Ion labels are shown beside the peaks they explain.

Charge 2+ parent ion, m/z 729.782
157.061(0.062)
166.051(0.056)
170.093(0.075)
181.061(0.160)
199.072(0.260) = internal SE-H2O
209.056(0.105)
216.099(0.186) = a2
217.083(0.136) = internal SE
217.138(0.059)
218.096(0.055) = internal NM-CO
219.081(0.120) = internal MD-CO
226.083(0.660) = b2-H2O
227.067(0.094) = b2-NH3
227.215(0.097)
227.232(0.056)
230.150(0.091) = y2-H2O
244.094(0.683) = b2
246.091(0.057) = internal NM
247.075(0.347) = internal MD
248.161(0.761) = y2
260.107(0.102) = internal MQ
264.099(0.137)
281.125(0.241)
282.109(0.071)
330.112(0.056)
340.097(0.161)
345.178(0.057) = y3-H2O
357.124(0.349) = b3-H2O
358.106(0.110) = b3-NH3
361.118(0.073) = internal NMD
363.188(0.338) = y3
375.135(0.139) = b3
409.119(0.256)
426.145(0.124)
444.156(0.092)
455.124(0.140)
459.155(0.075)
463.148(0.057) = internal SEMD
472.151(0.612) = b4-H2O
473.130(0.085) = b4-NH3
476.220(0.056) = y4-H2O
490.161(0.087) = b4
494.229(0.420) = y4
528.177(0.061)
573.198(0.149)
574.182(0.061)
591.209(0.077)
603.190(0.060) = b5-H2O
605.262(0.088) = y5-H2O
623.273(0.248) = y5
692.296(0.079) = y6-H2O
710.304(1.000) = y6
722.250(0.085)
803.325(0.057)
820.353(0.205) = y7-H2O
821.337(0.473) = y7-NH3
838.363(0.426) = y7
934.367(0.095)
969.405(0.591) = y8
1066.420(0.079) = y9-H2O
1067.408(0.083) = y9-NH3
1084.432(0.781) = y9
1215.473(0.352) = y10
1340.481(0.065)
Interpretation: ENMDMQSEMDTK
ID confidence: confident
Theoretical neutral mass: 1457.5473 Da
Backbone bonds with an ion: 9 of 11
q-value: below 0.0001
Species: Danio rerio
Observed mass: 1457.549 Da

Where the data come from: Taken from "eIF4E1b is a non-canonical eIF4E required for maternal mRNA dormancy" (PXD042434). Sample source (organism): Danio rerio. Proteins were subjected to digestion with trypsin. MS/MS fragmentation: HCD.